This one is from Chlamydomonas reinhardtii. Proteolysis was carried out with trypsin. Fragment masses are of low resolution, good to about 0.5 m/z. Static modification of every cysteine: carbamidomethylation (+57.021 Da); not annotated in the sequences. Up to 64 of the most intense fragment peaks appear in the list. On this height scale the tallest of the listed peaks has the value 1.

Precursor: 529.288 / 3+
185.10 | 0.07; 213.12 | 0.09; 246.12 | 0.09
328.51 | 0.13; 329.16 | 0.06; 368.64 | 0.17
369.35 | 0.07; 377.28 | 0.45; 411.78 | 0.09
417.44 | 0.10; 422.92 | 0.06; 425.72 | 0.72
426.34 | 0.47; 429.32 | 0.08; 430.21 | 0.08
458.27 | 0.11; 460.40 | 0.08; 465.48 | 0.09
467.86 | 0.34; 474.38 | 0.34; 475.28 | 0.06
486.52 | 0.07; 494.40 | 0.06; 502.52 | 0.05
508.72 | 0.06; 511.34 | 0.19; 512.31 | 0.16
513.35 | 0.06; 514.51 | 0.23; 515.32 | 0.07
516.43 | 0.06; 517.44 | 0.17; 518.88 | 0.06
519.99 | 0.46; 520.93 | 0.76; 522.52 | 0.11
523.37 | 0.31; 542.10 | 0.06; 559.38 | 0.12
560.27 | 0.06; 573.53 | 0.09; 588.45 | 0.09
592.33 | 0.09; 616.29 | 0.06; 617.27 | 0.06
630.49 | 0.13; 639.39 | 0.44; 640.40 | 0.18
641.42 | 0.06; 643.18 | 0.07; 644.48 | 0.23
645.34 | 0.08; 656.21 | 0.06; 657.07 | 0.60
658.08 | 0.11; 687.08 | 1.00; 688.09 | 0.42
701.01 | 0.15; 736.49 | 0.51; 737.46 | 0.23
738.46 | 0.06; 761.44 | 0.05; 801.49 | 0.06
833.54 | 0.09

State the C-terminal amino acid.
Lysine (K).

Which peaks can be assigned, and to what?
m/z 429.32: y5
m/z 639.39: y7
m/z 736.49: y8
m/z 833.54: y9
m/z 592.33: y12²⁺
m/z 657.07: y13²⁺
m/z 559.38: b4
m/z 377.28: b6²⁺
m/z 425.72: b7²⁺
m/z 474.38: b8²⁺
m/z 246.12: a2
m/z 640.40: y7 13C
m/z 737.46: y8 13C

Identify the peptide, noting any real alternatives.
1. CLERPPPPPLPAGGK (prob. 99%)